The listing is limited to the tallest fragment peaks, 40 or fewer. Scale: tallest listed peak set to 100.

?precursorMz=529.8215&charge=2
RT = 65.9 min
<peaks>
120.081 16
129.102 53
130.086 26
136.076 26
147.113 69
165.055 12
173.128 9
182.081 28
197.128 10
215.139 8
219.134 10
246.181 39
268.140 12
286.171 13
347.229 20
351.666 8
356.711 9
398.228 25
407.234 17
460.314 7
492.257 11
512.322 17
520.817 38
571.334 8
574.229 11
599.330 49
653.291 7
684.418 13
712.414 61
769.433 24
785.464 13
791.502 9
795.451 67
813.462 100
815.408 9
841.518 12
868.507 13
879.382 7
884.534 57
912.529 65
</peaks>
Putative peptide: (pyro)-QRAFILTVK - 99%
Mods: cyclisation to pyroglutamate on the N-terminus; Chemical formula: C50H83N13O12; Calculated monoisotopic mass: 1057.6284 Da; Precursor error: +0.0 ppm; Intensity explained: 78%; Backbone bonds with an ion: 5 of 8; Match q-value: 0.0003; Protein: Calcineurin-binding protein cabin-1 (CABIN1, Q9Y6J0); Protein's organism: Homo sapiens
Annotation: y1 147.11, y2 246.18, y3 347.23, y4 460.31, y7 791.50, b2 268.14, b5 599.33, b6 712.41, b6++ 356.71, b7 813.46, b7++ 407.23, b8 912.53, y1-H2O 129.10, y1-NH3 130.09, b7-H2O 795.45, b7-H2O++ 398.23, a5 571.33, a6 684.42, a7 785.46, a8 884.53, parent-H2O++ 520.82, int(LT-H2O) 197.13, int(LT) 215.14, imm F 120.08

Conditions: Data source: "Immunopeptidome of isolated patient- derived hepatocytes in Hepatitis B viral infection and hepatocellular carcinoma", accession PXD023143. The biological material was derived from Homo sapiens. Sample details: extract: HLA-I bound peptides (immunoprecipitation). Digestion protocol: none (no protease). Fragmentation by HCD; spectra measured on Orbitrap Fusion Lumos.